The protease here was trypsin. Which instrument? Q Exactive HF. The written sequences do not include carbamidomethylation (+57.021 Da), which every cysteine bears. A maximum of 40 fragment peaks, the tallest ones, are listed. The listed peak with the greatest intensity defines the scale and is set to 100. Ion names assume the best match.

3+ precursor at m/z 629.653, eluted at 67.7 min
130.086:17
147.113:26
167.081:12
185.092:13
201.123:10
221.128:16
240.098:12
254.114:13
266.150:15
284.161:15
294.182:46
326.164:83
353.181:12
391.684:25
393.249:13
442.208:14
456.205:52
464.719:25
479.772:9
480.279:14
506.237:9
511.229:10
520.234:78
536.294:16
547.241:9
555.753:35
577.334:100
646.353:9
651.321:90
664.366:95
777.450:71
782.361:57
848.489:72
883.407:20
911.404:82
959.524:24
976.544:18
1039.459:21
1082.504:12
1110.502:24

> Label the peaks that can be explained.
y1 +K (147.113), y2 +F (294.182), y3 +V (393.249), y4 +S (480.279), y5 +P (577.334), y6 +S (664.366), y7 +L (777.450), y8 +A (848.489), y9 +Q (976.544), b4 (536.294), b5 +D (651.321), b5++ (326.164), b6 +M (782.361), b6++ (391.684), b7 +E (911.404), b7++ (456.205), b8 +Q (1039.459), b8++ (520.234), b9 +A (1110.502), b9++ (555.753), y1-NH3 (130.086), y6-H2O (646.353), y9-NH3 (959.524), y9-H2O++ (479.772), b8-H2O++ (511.229), b9-NH3++ (547.241), a7 (883.407), a9 (1082.504), int(SP-H2O) (167.081), int(SP) (185.092), int(LS) (201.123), int(PSV-H2O) (266.150), int(PSV) (284.161)

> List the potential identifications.
HRLEDMEQALSPSVFK (0.99)

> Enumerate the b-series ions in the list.
b4, b5, b6, b7, b8 and b9.

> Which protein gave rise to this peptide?
Plasma protease C1 inhibitor (SERPING1, P05155), residues 365 to 380.